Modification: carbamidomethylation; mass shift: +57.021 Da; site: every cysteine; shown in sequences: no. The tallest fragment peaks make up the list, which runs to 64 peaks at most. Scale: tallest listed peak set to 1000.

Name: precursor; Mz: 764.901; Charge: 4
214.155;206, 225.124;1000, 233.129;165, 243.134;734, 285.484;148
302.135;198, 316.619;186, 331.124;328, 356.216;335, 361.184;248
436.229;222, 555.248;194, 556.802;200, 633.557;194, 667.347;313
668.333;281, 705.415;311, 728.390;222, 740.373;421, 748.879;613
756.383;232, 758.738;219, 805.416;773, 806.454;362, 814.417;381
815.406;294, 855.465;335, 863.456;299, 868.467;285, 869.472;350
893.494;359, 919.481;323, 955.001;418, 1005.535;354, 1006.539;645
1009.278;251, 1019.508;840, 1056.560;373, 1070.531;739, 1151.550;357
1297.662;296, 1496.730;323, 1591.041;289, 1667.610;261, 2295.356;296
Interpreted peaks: [(361.18, "y3 +EGR"), (740.37, "y6 +HLE"), (868.47, "y7 +K"), (1070.53, "y9 +SD"), (1297.66, "y11 +QV"), (1496.73, "y13 +AQ"), (748.88, "y13²⁺"), (805.42, "y14²⁺ +I"), (919.48, "y16²⁺ +EV"), (955.00, "y17²⁺ +A"), (1005.54, "y18²⁺ +T"), (225.12, "b2-NH3"), (555.25, "b5-NH3"), (667.35, "b6-H2O"), (668.33, "b6-NH3"), (814.42, "b7-H2O"), (815.41, "b7-NH3"), (214.16, "a2"), (243.13, "int. LE"), (302.14, "int. TAE"), (331.12, "int. TDN"), (869.47, "y7 13C")]
Possible sequences: {"QITDNIFLTTAEVIAQQVSDKHLEEGR at M+1": "90%"}
Mods: none
Chemical formula: C132H215N37O46
From protein: NADP-dependent malic enzyme (ME1, P48163)
Position in protein: 472-498
Taxon: Homo sapiens
Observed mass: 3055.575 Da (M+1 peak)
Stretches of unproven order: Q1-T9, E12-V13, A15-Q16, Q17-V18, S19-D20, H22-E24, E25-R27

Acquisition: The material is from Homo sapiens. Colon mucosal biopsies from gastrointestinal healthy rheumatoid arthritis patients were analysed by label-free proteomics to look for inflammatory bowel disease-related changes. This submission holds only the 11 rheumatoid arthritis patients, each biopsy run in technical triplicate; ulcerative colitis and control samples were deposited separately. Recorded for this sample: material: colon mucosa biopsy; clinical group: rheumatoid arthritis, gastrointestinal healthy; method: label-free LC-MS/MS, Q Exactive Plus, positive DDA. Protease: trypsin. For these spectra the fragmentation method was HCD.